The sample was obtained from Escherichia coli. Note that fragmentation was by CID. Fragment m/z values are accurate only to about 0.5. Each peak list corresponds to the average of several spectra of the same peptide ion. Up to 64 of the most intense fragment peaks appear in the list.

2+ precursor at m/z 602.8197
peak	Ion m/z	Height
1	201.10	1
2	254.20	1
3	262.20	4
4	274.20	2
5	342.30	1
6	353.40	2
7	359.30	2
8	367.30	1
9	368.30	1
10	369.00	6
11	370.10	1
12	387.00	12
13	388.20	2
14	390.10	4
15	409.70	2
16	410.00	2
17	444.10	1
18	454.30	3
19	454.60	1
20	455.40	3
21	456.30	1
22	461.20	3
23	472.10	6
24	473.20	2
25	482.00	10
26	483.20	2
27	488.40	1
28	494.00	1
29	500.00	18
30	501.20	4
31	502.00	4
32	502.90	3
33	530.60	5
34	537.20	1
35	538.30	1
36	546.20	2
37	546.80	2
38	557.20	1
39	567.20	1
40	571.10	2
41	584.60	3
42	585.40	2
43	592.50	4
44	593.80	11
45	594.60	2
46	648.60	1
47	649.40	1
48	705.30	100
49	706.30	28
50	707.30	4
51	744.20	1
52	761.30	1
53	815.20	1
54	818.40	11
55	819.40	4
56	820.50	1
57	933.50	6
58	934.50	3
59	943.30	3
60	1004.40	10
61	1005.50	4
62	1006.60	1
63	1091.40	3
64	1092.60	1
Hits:
- ISADLPFAQSR | confident
Modified residues: none
Formula: C53H85N15O17
Organism: Escherichia coli
Stretches of unproven order: P6-F7, S10-R11
Matched peaks: y2+ 262.20 | y3+ 390.10 | y4+ 461.20 | y6+ 705.30 | y7+ 818.40 | y8+ 933.50 | y9+ 1004.40 | y10+ 1091.40 | y10++ 546.20 | b4+ 387.00 | b5+ 500.00 | b9+ 943.30 | b4-H2O+ 369.00 | b5-H2O+ 482.00 | precursor-H2O++ 593.80 | b4-H2O+ 13C 370.10 | y6+ 13C 706.30 | y7+ 13C 819.40 | y8+ 13C 934.50 | y9+ 13C 1005.50 | y10+ 13C 1092.60